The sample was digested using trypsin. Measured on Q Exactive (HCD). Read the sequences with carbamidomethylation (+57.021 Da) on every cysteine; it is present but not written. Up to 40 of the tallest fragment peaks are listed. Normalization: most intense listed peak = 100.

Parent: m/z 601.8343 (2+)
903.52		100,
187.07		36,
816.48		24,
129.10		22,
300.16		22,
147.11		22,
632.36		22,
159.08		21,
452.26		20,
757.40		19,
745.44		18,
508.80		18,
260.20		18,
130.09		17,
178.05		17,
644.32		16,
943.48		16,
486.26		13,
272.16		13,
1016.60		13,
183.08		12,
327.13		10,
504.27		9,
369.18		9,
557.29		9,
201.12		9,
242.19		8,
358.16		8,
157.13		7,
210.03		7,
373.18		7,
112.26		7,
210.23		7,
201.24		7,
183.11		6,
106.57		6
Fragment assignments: y1 +K 147.11, y2 +I 260.20, y4 +DE 504.27, y5 +K 632.36, y6 +I 745.44, y7 +A 816.48, y8 +S 903.52, y8++ 452.26, y9 +I 1016.60, y9++ 508.80, b2 +DA 187.07, b3 +I 300.16, b9 943.48, y1-H2O 129.10, y1-NH3 130.09, y2-H2O 242.19, y4-H2O 486.26, b4-H2O 369.18, a2 159.08, a3 272.16, int IS-H2O 183.11, int IS 201.12, int DEI 358.16
Ranking:
  DAISAIKDEIK, 0.99
Elemental formula: C52H91N13O19; Theoretical neutral mass: 1201.6554 Da; Precursor error: -1.1 ppm; Share of listed intensity explained: 78%; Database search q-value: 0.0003; Measured neutral mass: 1201.654 Da